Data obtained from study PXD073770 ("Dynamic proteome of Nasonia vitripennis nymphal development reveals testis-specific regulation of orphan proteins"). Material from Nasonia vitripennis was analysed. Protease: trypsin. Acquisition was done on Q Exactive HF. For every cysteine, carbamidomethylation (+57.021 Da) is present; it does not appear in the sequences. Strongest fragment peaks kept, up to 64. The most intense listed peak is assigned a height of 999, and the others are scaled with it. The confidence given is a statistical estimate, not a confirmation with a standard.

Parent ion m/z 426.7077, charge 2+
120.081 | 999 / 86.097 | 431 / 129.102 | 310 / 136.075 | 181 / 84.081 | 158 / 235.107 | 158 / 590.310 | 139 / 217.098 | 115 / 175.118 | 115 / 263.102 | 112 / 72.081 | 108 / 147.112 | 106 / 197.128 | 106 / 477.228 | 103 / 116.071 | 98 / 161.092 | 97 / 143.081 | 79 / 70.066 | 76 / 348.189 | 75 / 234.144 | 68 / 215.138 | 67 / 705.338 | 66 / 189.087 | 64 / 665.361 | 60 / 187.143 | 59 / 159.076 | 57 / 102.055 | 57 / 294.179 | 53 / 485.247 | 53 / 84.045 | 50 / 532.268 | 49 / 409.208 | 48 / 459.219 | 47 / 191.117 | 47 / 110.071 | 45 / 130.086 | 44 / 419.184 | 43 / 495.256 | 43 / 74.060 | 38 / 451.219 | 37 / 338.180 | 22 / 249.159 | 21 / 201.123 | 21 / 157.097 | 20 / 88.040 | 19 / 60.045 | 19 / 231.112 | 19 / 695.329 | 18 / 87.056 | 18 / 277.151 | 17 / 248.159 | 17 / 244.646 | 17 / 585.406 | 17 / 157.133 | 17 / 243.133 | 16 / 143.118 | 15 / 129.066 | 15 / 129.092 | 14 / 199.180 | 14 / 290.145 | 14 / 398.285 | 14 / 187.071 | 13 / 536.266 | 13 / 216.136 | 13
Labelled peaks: 147.112 [y1], 234.144 [y2], 348.189 [y3], 477.228 [y4], 590.310 [y5], 705.338 [y6], 263.102 [b2], 129.102 [y1-H2O], 130.086 [y1-NH3], 216.136 [y2-H2O], 459.219 [y4-H2O], 235.107 [a2], 215.138 [IE-CO internal], 243.133 [IE internal], 60.045 [imm(S)], 84.045 [imm(E-H2O)], 84.081 [imm(K-NH3)], 86.097 [imm(L/I)], 87.056 [imm(N)], 88.040 [imm(D)], 102.055 [imm(E)], 120.081 [imm(F)]
Putative peptide: FDIENSK
Reliability: 99%
Molecular formula: C37H57N9O14; Theoretical neutral mass: 851.4025 Da; Intensity explained: 61%; Bonds covered: 6 of 6; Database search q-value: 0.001